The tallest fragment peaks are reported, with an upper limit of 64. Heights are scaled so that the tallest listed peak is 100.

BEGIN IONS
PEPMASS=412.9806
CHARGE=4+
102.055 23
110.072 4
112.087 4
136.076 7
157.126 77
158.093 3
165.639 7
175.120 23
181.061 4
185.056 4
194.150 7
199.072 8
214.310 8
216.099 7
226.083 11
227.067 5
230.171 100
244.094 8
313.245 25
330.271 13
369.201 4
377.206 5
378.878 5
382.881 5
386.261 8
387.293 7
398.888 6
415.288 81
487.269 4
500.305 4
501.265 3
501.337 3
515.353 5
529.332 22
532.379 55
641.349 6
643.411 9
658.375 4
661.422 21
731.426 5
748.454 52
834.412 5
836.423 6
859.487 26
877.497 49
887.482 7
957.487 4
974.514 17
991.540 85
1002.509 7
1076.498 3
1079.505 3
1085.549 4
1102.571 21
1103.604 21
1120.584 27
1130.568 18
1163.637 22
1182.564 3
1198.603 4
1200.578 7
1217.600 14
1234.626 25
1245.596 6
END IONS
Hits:
#1 GK[TMT6plex]NENESEK[TMT6plex]R (confidence 0.99)
Mods: a TMT 6/10/11-plex tag on K2 and a TMT 6/10/11-plex tag on K9
Molecular formula: C62[13C]8H119N19[15N]2O24
Cleavages seen: 8 of 9
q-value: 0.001
Measured neutral mass: 1647.893 Da
Residues whose order the peaks leave open: G1-K2
Fragment ions:
- 175.120: y1
- 532.379: y2
- 661.422: y3
- 748.454: y4
- 877.497: y5
- 991.540: y6
- 1120.584: y7
- 1234.626: y8
- 415.288: b2
- 529.332: b3
- 658.375: b4
- 158.093: y1-17
- 515.353: y2-17
- 643.411: y3-18
- 731.426: y4-17
- 859.487: y5-18
- 974.514: y6-17
- 487.269: y6-18^2+
- 1102.571: y7-18
- 1217.600: y8-17
- 641.349: b4-17
- 387.293: a2
- 501.337: a3
- 216.099: int. NE-28
- 226.083: int. NE-18
- 244.094: int. NE
- 102.055: immonium E
- 112.087: immonium R-17
- 230.171: cleaved tag

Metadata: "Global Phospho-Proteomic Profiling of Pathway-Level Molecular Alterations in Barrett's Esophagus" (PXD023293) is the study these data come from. Sample from Homo sapiens. Sample conditions: material: esophageal biopsy; multiplexed: Barrett's esophagus, paired adjacent normal and non-Barrett's control biopsies. Enzyme used for proteolysis: trypsin. The spectra were recorded on Q Exactive HF-X. Where isotope peaks gave a fragment's charge, it was converted to its singly charged m/z.